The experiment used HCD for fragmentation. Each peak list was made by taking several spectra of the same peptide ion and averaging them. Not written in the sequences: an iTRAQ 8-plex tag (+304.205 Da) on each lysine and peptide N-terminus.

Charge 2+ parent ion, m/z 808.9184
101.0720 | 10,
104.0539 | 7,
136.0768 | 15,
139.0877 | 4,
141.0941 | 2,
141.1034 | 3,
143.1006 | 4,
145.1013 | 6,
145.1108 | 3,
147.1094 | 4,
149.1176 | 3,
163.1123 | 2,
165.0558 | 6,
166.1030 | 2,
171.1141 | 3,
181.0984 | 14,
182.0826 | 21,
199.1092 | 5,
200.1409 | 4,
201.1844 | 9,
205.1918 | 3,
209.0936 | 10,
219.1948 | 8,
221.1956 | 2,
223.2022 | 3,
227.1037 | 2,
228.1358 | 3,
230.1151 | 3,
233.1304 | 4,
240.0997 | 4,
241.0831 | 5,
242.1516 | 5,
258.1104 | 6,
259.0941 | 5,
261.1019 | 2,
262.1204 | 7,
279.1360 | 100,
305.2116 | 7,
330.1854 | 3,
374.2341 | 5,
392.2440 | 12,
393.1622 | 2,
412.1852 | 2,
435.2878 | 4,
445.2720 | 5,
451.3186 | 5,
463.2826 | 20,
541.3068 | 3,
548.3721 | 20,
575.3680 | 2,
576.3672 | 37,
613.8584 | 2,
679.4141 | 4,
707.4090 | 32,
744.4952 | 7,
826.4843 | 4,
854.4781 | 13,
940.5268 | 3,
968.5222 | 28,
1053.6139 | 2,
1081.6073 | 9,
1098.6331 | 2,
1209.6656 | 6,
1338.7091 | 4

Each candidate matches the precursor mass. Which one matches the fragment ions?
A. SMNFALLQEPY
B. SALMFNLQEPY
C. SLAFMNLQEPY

B

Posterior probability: 0.99
Ion assignments:
182.0826,y1
279.1360,y2
392.2440,b1
463.2826,b2
576.3672,b3
707.4090,b4
854.4781,b5
968.5222,b6
1081.6073,b7
1209.6656,b8
1338.7091,b9
445.2720,b2-H2O
435.2878,a2
548.3721,a3
679.4141,a4
826.4843,a5
940.5268,a6
1053.6139,a7
199.1092,internal-EP-CO
200.1409,internal-NL-CO
209.0936,internal-EP-H2O
227.1037,internal-EP
228.1358,internal-NL
230.1151,internal-QE-CO
240.0997,internal-QE-H2O
242.1516,internal-LQ
258.1104,internal-QE
262.1204,internal-FN
393.1622,internal-MFN
101.0720,imm. Q
104.0539,imm. M
136.0768,imm. Y
305.2116,tag ion